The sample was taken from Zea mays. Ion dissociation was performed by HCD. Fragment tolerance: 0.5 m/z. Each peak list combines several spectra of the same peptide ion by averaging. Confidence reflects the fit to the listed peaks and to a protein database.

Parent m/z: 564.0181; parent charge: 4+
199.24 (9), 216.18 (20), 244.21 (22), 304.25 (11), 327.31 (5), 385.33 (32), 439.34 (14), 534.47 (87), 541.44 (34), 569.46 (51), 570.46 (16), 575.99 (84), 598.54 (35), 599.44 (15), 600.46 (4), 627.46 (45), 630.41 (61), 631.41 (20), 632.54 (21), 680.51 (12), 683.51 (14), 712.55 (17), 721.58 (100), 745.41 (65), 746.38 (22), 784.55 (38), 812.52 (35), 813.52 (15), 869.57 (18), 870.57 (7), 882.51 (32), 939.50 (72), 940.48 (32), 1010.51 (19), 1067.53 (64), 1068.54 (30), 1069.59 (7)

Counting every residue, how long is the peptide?
A total of 20 residues.

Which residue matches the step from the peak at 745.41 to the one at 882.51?
The residue mass of histidine (H) is 137.06, which matches the gap of 137.10.

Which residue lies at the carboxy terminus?
Arginine, R.

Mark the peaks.
y2 = 304.25, y4 = 630.41, y5 = 745.41, y6 = 882.51, y7 = 939.50, y8 = 1010.51, y9 = 1067.53, y9(2+) = 534.47, y13(2+) = 721.58, b3 = 385.33, b5 = 569.46, b8 = 869.57, y13-H2O(2+) = 712.55, a7 = 784.55, b7 or b16(2+) = 812.52, b5 iso1 = 570.46, y4 iso1 = 631.41, y5 iso1 = 746.38, b8 iso1 = 870.57, y7 iso1 = 940.48, y9 iso1 = 1068.54

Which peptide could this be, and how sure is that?
IRDLAGWGGLM[Oxidation]GAGHDYYER (90%); else IRDLAGW[Oxidation]GGLMGAGHDYYER (10%)

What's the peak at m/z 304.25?
That peak, m/z 304.25, is y2: the last 2 residues (ER), charge 1+.